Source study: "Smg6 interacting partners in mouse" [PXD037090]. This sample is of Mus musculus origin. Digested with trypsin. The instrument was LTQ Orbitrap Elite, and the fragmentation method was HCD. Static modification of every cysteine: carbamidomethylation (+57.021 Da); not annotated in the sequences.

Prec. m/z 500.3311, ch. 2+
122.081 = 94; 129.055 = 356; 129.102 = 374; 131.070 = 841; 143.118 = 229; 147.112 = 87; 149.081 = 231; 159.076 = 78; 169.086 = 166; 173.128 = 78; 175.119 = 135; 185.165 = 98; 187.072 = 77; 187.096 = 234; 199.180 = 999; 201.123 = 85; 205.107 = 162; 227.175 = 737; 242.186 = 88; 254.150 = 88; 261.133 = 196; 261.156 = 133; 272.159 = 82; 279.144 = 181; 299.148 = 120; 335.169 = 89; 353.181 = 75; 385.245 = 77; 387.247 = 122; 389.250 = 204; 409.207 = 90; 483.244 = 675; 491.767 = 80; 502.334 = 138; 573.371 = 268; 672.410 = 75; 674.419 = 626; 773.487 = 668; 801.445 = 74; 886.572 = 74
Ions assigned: 147.112 y1+, 261.156 y3+, 389.250 y4+, 502.334 y5+, 573.371 y6+, 674.419 y7+, 773.487 y8+, 387.247 y8++, 886.572 y9+, 227.175 b2+, 129.102 y1-H2O+, 199.180 a2+, 173.128 internal VT-CO, 201.123 internal VT, 242.186 internal LK, 254.150 internal VTA-H2O, 272.159 internal VTA, 385.245 internal LVTA
Peptide call: LLVTALKGGK (secure)
Formula: C46H86N12O12; Explained intensity: 53%; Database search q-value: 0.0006; Source protein: Leucine-rich repeat-containing protein 69 (Lrrc69, Q9D9Q0); Measured neutral mass: 998.648 Da; Order not fixed by the main ion series: none